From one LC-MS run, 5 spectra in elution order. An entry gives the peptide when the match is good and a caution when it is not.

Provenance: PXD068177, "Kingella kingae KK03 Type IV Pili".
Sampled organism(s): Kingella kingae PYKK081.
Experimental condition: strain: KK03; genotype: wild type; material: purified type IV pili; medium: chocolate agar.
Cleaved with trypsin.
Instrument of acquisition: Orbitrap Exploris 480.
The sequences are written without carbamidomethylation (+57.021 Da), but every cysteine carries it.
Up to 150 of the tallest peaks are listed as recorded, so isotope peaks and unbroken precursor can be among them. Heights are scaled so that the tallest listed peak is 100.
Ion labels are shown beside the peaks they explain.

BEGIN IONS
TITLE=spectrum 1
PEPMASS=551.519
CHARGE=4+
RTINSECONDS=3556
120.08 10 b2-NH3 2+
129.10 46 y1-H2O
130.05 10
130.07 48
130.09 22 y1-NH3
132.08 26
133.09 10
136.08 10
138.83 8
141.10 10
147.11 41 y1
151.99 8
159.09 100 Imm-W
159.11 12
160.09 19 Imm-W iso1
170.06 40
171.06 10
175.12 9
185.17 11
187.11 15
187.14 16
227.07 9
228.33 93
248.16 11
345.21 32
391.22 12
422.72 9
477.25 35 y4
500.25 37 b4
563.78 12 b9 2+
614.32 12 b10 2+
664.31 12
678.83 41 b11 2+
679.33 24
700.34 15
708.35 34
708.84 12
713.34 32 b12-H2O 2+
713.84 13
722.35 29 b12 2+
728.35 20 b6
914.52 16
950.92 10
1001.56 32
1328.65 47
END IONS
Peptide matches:
- VREDLDQNRTESPWSGWK 90%
Modifications: none; Backbone bonds with an ion: 8 of 17; Protein match: PilC1 (pilC1, B6SE66)

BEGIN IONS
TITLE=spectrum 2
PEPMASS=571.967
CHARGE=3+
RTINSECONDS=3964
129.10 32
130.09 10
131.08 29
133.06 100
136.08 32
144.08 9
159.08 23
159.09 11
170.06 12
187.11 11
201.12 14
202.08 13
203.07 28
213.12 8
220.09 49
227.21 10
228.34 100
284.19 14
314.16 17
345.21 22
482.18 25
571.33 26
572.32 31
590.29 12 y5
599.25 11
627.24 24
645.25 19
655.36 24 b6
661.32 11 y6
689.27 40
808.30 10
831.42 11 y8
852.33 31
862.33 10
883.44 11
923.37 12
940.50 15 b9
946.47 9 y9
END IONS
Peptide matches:
- DRVAVNIDGLAQAESR 90%
Modifications: none; Backbone bonds with an ion: 6 of 15; Protein match: Heme-repressible hemoglobin-binding protein (hgpA, A0AAX2J340)

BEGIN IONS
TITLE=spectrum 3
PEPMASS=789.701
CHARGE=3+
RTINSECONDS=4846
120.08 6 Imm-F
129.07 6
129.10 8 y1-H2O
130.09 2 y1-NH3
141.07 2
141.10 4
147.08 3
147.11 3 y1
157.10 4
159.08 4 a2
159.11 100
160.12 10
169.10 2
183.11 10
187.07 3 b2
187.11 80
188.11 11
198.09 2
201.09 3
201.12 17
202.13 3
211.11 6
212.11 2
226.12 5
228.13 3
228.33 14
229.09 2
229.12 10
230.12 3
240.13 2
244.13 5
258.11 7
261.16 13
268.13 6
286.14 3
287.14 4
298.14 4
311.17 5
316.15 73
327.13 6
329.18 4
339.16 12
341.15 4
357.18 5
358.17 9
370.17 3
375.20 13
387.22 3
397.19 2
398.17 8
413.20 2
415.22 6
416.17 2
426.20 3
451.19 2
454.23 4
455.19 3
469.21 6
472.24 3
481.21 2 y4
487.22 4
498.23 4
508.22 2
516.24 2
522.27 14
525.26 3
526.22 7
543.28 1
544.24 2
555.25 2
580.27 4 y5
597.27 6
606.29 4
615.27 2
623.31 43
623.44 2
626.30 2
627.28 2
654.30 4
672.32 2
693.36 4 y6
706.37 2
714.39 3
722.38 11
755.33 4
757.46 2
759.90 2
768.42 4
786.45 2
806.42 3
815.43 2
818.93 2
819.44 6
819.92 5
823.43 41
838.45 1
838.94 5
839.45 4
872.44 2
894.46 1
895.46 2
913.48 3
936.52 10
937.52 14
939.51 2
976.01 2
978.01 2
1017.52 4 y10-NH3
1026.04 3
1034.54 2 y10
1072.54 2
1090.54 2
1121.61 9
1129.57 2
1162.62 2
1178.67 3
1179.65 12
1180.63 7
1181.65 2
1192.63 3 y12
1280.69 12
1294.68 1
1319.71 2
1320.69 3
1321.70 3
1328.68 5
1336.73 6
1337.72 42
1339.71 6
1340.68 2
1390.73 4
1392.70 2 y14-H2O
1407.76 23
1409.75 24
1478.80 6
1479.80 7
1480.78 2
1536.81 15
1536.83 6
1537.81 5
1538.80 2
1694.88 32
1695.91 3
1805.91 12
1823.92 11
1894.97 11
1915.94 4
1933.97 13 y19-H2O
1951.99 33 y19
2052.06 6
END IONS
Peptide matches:
- ADNDADLNQAFASGGNIIVSSCK 60%

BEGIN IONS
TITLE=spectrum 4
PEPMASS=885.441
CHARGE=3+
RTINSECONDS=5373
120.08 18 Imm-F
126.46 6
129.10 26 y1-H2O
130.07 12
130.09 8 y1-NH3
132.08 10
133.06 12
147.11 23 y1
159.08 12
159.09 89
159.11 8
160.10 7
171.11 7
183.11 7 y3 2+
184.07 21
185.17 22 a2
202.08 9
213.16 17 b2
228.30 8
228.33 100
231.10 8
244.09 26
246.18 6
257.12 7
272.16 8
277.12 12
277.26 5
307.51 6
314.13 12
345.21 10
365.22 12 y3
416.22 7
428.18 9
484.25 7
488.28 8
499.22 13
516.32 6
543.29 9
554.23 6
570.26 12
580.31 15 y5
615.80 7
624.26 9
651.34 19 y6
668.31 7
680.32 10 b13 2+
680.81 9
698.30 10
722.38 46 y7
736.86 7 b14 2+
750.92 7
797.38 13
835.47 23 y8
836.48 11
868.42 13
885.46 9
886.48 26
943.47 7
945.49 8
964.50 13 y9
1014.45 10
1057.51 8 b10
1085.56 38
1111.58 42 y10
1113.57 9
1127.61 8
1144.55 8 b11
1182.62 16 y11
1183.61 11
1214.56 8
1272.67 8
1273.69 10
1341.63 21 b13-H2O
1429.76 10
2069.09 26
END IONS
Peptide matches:
- LVFGSSHDVDSSQLAFELAASQAFK 99%
Modifications: none; Backbone bonds with an ion: 13 of 24; Protein match: Elongation factor G (fusA, A0AAX2J1M0)

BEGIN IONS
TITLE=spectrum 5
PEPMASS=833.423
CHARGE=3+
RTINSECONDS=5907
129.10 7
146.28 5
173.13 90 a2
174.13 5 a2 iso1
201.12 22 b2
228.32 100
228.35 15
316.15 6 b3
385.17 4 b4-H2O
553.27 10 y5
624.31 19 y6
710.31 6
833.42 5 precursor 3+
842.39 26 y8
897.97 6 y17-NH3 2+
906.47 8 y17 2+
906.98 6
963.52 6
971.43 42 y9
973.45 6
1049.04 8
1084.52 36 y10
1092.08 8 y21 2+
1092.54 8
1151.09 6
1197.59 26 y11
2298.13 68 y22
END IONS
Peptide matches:
- SIDSGNLASTLNKLIESMASFGSR 90%
Modifications: none; Backbone bonds with an ion: 9 of 23